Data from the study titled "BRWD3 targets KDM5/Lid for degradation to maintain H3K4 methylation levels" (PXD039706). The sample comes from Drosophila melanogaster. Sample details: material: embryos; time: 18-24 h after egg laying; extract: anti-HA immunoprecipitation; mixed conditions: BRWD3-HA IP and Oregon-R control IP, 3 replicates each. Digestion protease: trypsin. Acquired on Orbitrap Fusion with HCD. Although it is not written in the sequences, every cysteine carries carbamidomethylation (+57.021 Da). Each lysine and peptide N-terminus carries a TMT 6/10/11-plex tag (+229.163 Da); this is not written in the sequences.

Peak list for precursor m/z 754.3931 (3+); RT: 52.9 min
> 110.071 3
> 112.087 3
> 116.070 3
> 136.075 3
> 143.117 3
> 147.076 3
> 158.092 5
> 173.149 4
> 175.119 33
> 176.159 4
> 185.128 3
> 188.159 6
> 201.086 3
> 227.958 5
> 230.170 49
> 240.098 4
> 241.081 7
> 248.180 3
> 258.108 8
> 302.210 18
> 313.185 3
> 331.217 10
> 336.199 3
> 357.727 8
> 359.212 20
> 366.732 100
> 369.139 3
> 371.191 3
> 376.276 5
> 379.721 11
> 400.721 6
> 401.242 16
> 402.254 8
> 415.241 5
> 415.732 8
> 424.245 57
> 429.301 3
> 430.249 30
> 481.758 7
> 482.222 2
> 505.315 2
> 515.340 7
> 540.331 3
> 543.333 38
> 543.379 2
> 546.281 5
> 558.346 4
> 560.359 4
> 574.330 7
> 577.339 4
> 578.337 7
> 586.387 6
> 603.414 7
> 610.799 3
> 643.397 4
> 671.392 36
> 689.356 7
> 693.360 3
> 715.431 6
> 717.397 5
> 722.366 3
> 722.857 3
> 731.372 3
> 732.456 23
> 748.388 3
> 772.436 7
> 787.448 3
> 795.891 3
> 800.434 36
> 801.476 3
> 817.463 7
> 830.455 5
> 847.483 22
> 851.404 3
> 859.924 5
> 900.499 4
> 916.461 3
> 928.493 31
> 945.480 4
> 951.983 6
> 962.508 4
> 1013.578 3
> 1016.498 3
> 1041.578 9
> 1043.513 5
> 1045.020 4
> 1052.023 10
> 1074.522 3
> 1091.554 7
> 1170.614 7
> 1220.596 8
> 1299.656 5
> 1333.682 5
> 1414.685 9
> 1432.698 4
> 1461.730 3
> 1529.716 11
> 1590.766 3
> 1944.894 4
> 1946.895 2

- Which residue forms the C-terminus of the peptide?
  Arginine, R.

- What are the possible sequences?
  EALQEQLEEDDEAKR, 0.99

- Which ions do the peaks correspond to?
  366.732 is y4(2+) | 424.245 is y5(2+) | 230.170 is whole tag | 543.333 is b3 | 800.434 is b5 | 671.392 is b4 | 175.119 is y1 | 928.493 is b6 | 430.249 is b2 | 732.456 is y4 | 847.483 is y5 | 359.212 is b1 | 302.210 is y3(2+) | 1529.716 is b11 | 331.217 is a1 | 1414.685 is b10 | 1041.578 is b7 | 258.108 is QE internal | 415.732 is y5-NH3(2+) | 1220.596 is y8 | 402.254 is a2 | 357.727 is y4-H2O(2+) | 1091.554 is y7 | 515.340 is a3 | 1170.614 is b8 | 481.758 is y6(2+) | 603.414 is y3 | 772.436 is a5 | 715.431 is y4-NH3 | 951.983 is y14(2+) | 586.387 is y3-NH3 | 546.281 is y7(2+) | 1333.682 is y9 | 830.455 is y5-NH3 | 1299.656 is b9 | 158.092 is y1-NH3 | 415.241 is y5-H2O(2+) | 859.924 is y12(2+) | 900.499 is a6 | 558.346 is EAK internal | 240.098 is QE-H2O internal | 643.397 is a4 | 962.508 is y6 | 945.480 is y6-NH3 | 916.461 is y13(2+) | 748.388 is prec-H2O(3+) | 731.372 is y10(2+) | 610.799 is y8(2+) | 112.087 is imm(R-NH3) | 1590.766 is y11 | 313.185 is ALQ internal | 1461.730 is y10 | 795.891 is y11(2+) | 429.301 is AK internal | 722.857 is y10-NH3(2+) | 201.086 is EA internal | 185.128 is AL internal | 722.366 is y10-H2O(2+) | 851.404 is y12-NH3(2+) | 371.191 is LQE internal | 1074.522 is y7-NH3 | 1013.578 is a7 | 540.331 is EAK-H2O internal